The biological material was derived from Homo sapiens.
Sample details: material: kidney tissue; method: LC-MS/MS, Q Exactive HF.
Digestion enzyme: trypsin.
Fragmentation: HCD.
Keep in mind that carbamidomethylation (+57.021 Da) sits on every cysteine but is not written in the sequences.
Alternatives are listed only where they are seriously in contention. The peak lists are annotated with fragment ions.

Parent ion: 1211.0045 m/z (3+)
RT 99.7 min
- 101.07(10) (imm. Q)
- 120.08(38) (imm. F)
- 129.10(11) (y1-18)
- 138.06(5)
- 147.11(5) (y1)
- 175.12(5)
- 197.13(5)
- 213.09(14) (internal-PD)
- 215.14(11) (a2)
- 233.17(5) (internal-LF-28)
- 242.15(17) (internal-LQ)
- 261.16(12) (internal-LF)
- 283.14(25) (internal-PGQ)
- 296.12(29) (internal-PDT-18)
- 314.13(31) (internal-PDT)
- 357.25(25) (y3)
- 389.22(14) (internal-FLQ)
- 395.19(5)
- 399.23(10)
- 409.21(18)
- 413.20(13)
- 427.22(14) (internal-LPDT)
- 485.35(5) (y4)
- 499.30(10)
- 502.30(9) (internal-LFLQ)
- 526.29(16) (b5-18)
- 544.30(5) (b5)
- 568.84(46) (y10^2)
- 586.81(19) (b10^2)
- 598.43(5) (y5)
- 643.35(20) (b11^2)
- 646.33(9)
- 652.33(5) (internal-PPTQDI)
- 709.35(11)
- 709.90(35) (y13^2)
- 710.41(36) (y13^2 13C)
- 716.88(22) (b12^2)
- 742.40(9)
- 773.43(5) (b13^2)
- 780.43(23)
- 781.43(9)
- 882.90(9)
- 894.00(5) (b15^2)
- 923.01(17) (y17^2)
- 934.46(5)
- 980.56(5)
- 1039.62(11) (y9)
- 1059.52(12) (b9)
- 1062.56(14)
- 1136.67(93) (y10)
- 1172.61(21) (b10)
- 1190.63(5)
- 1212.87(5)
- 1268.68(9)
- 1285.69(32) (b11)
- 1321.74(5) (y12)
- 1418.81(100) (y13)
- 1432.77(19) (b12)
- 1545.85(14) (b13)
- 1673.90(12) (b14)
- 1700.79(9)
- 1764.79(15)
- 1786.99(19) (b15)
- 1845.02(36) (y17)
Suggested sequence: ELSLTKEEELLFLQLPDTLPGQPPTQDIKPIK [95%]
PTMs: none
Calculated mass: 3629.9808 Da
Precursor error: +3.0 ppm
Share of listed intensity explained: 81%
Bond coverage: 16 of 31
Protein's organism: Homo sapiens
Order not fixed by the main ion series: E1-T5, K6-E9, P16-L19, G21-Q22, P24-D27, P30-I31